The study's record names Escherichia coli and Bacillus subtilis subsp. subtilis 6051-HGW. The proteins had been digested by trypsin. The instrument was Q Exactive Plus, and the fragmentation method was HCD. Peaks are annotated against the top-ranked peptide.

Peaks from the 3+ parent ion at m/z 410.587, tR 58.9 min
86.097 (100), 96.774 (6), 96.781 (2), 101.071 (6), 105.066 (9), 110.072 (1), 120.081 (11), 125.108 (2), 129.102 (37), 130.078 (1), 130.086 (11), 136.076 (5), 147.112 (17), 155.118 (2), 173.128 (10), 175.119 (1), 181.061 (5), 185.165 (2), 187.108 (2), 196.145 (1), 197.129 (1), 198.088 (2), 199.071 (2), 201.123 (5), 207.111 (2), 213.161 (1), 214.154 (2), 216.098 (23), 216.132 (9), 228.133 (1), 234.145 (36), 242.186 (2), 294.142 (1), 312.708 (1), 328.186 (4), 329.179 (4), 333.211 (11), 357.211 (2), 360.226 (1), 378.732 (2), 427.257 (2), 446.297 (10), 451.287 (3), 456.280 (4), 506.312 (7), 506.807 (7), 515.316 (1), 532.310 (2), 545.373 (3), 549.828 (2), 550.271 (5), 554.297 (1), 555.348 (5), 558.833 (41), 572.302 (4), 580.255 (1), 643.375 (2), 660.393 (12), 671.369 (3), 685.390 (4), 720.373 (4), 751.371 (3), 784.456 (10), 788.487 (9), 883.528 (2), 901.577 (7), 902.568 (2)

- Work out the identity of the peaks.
  86.097 imm(L/I), 101.071 imm(Q), 129.102 y1-H2O, 130.086 y1-NH3, 147.112 y1, 173.128 a2, 185.165 internal VL-CO, 187.108 internal VS, 198.088 internal SQ-H2O, 201.123 b2, 213.161 internal VL, 216.098 internal SQ, 216.132 y2-H2O, 234.145 y2, 242.186 internal LK, 328.186 internal DVL, 329.179 b3, 333.211 y3, 357.211 internal LKD, 427.257 internal DVLV, 446.297 y4, 451.287 y8 2+, 456.280 internal LKDV, 506.312 y9-H2O 2+, 506.807 y9-NH3 2+, 515.316 y9 2+, 549.828 y10-H2O 2+, 558.833 y10 2+, 660.393 y6, 685.390 b6, 784.456 b7, 788.487 y7, 901.577 y8

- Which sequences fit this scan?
  LSQLKDVLVSK
Est. probability: 0.99

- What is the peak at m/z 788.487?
  The peak at m/z 788.487 is the ion y7, which here means the last 7 residues (KDVLVSK), charge 1+.